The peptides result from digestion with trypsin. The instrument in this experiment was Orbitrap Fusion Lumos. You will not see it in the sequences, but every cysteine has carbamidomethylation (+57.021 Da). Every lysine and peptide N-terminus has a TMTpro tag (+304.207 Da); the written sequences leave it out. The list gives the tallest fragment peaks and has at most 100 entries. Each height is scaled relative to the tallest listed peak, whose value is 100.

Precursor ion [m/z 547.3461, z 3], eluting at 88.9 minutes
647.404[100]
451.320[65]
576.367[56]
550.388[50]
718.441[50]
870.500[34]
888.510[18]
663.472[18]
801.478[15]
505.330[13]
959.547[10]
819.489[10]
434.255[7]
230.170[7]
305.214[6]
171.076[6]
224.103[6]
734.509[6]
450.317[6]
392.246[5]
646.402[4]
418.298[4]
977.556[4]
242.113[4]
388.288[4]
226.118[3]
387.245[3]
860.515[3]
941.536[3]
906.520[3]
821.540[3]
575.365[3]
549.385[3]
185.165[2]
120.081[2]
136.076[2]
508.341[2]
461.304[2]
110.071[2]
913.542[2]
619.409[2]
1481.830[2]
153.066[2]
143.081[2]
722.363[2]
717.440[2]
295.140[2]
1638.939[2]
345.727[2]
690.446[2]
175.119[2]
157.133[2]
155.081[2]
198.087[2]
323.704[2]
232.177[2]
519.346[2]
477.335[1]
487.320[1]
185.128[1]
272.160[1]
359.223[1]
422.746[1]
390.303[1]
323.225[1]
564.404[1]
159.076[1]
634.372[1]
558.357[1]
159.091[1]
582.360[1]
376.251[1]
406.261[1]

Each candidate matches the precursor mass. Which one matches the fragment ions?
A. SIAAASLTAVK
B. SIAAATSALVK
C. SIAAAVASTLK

SIAAATSALVK, option B. Matching b and y ions: 7 for A, 13 for B and 7 for C.

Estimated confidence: 99%
Identified fragments: internal-AA at 143.081, internal-IA-28 at 157.133, internal-SA at 159.076, internal-IA at 185.128, internal-SAL at 272.160, whole tag at 305.214, b1 at 392.246, y1 at 451.320, a2 at 477.335, b2-18 at 487.320, b2 at 505.330, y2 at 550.388, b3-18 at 558.357, b3 at 576.367, a4 at 619.409, b4 at 647.404, y3 at 663.472, a5 at 690.446, b5 at 718.441, y4 at 734.509, b6-18 at 801.478, b6 at 819.489, y5 at 821.540, b7-18 at 888.510, b7 at 906.520, b8-18 at 959.547, b8 at 977.556